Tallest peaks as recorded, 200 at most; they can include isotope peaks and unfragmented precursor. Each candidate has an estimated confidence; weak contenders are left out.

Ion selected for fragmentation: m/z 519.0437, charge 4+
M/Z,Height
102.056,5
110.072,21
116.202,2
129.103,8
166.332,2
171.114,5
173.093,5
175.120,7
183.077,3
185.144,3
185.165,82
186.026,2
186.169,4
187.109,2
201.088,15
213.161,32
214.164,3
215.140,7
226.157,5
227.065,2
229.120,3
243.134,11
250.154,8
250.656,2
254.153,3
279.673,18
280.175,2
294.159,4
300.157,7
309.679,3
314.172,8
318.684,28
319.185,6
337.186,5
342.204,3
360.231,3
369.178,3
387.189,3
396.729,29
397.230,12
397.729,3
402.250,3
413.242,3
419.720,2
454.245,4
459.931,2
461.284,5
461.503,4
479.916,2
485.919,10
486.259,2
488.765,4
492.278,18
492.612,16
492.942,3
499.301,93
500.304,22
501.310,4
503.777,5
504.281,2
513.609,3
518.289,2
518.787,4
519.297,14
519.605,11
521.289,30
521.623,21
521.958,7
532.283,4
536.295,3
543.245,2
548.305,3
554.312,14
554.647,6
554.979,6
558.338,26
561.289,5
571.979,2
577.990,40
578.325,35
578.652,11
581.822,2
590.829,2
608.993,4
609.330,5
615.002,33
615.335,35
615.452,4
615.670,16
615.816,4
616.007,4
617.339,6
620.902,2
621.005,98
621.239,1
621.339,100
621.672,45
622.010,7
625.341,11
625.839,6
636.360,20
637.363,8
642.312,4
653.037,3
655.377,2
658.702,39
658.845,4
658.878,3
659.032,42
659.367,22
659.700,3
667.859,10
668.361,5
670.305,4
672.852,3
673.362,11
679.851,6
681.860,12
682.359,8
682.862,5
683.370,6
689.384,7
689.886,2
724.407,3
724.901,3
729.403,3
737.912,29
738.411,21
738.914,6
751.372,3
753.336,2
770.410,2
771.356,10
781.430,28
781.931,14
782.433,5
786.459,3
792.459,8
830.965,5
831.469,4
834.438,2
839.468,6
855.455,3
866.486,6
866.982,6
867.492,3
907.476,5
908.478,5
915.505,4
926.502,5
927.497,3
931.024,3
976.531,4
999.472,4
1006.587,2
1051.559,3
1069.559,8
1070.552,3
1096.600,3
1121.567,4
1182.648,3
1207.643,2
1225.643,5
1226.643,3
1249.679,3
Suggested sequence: VLEAVSPKKDVDGVHPINR
Confidence in the match: 0.99
Next best: none
Mods: none | Bond coverage: 16 of 18 | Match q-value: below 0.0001 | From protein: Bifunctional protein FolD (folD, A0A1M6I5N1) | Neutral mass: 2072.146 Da
Marked peaks:
  175.120 y1
  402.250 y3
  499.301 y4
  250.154 y4(2+)
  636.360 y5
  318.684 y5(2+)
  792.459 y7
  396.729 y7(2+)
  907.476 y8
  454.245 y8(2+)
  503.777 y9(2+)
  1121.567 y10
  561.289 y10(2+)
  1249.679 y11
  625.341 y11(2+)
  689.384 y12(2+)
  459.931 y12(3+)
  737.912 y13(2+)
  492.278 y13(3+)
  781.430 y14(2+)
  521.289 y14(3+)
  830.965 y15(2+)
  554.312 y15(3+)
  866.486 y16(2+)
  577.990 y16(3+)
  621.005 y17(3+)
  658.702 y18(3+)
  213.161 b2
  342.204 b3
  413.242 b4
  729.403 y13-NH3(2+)
  185.165 a2
  171.114 AV internal
  173.093 EA-CO internal
  183.077 EA-H2O internal
  187.109 VS internal
  201.088 EA internal
  215.140 LE-CO internal
  226.157 PK internal
  243.134 LE internal
  294.159 GVH internal
  300.157 EAV internal
  314.172 LEA internal
  387.189 EAVS internal
  102.056 imm. E
  110.072 imm. H
  186.169 a2+i
  214.164 b2+i
  250.656 y4(2+)+i
  319.185 y5(2+)+i
  397.230 y7(2+)+i
  397.729 y7(2+)+2i
  492.612 y13(3+)+i
  492.942 y13(3+)+2i
  500.304 y4+i
  501.310 y4+2i
  504.281 y9(2+)+i
  521.623 y14(3+)+i
  521.958 y14(3+)+2i
  554.647 y15(3+)+i
  554.979 y15(3+)+2i
  578.325 y16(3+)+i
  621.339 y17(3+)+i
  621.672 y17(3+)+2i
  622.010 y17(3+)+3i
  625.839 y11(2+)+i
  637.363 y5+i
  659.032 y18(3+)+i
  659.367 y18(3+)+2i
  659.700 y18(3+)+3i
  689.886 y12(2+)+i
  738.411 y13(2+)+i
  738.914 y13(2+)+2i
  781.931 y14(2+)+i
  782.433 y14(2+)+2i
  831.469 y15(2+)+i
  866.982 y16(2+)+i

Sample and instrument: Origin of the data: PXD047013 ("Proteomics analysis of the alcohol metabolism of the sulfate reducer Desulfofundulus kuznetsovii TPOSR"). The sample was prepared from Desulfofundulus sp. TPOSR. Experimental condition: strain: TPOSR (DSM 110707); genome: GCF_011393055.1; material: cells; treatment: lactate (20 mM) as electron donor; time: mid-exponential phase. The digest was prepared with trypsin. Spectra were acquired by HCD fragmentation; the instrument was Orbitrap Exploris 480.